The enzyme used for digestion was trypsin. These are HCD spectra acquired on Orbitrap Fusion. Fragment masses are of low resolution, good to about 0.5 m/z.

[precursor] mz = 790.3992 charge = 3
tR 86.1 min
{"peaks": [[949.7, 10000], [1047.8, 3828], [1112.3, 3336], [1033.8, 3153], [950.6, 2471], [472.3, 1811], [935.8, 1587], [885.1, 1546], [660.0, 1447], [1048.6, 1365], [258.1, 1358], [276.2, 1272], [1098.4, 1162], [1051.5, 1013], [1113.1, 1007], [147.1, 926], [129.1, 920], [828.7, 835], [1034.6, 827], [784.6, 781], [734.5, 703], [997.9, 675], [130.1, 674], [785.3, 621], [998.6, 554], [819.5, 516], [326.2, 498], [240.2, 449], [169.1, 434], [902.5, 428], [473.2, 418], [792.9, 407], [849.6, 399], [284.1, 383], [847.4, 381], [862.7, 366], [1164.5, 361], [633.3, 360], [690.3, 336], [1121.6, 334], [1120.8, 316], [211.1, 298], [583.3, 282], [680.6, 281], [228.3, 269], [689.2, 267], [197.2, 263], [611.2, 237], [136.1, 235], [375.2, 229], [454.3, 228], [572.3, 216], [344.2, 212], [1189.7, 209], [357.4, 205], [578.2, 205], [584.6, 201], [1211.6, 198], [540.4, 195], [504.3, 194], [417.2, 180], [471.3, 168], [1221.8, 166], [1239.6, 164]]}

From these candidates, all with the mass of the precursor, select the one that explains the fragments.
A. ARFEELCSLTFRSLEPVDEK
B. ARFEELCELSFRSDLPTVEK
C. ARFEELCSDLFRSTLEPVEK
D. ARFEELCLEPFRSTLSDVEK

C, sequence ARFEELCSDLFRSTLEPVEK. The number of matched b and y ions is 10 for A, 12 for B, 20 for C and 12 for D.

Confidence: 99%
Annotation:
b16²⁺ 949.7
b18²⁺ 1047.8
b19²⁺ 1112.3
y4 472.3
b15²⁺ 885.1
y11²⁺ 660.0
y2-H2O 258.1
y2 276.2
b9 1051.5
y1 147.1
y1-H2O 129.1
b14²⁺ 828.7
prec-H2O³⁺ 784.6
b12²⁺ 734.5
y8 902.5
y4 iso1 473.2
b7 849.6
b10 1164.5
b5 633.3
b2-NH3 211.1
b2 228.3
y4-H2O 454.3
b4 504.3